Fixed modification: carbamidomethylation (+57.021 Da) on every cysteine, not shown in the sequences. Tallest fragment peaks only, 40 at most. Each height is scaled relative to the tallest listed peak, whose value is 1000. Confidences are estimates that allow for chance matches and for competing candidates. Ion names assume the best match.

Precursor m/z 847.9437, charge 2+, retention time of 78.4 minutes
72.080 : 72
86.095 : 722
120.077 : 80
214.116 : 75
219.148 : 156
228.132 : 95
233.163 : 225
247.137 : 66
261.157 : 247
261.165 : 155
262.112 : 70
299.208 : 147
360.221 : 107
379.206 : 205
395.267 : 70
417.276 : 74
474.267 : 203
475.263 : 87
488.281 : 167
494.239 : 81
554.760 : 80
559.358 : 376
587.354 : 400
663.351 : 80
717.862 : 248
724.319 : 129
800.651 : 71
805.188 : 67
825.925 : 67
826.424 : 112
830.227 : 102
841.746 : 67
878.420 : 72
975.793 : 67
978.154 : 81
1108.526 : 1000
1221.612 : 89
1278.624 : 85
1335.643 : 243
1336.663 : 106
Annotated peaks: [(379.206, "y3 +GFR"), (494.239, "y4 +D"), (724.319, "y6 +TE"), (1108.526, "y10"), (554.760, "y10(2+)"), (1221.612, "y11 +L"), (1278.624, "y12 +G"), (1335.643, "y13 +G"), (717.862, "y14(2+) +V"), (261.157, "b2 +IF"), (360.221, "b3 +V"), (474.267, "b5 +GG"), (587.354, "b6 +L"), (233.163, "a2"), (559.358, "a6"), (214.116, "internal VGG"), (228.132, "internal GGL"), (72.080, "imm V"), (86.095, "imm L/I")]
Candidate peptides:
  IFVGGLPSSLTEDGFR, secure, 99%
PTMs: none; Molecular formula: C77H119N19O24; Precursor mass error: +3.1 ppm; Bond coverage: 8 of 15; Protein match: DAZ-associated protein 1 (L484_005944, W9QSX8); Position in protein: 112-127; Measured neutral mass: 1693.873 Da

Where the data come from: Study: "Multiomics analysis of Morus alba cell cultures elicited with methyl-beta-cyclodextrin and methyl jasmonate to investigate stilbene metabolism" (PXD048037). The sample originates from Morus alba. Recorded for this sample: material: suspension culture cells; extract: total protein, phenol extraction, tryptic digest; treatment: control (unelicited); time: 72 h. Digest: trypsin. Instrument: 6550 iFunnel Q-TOF LC/MS (fragmentation by CID).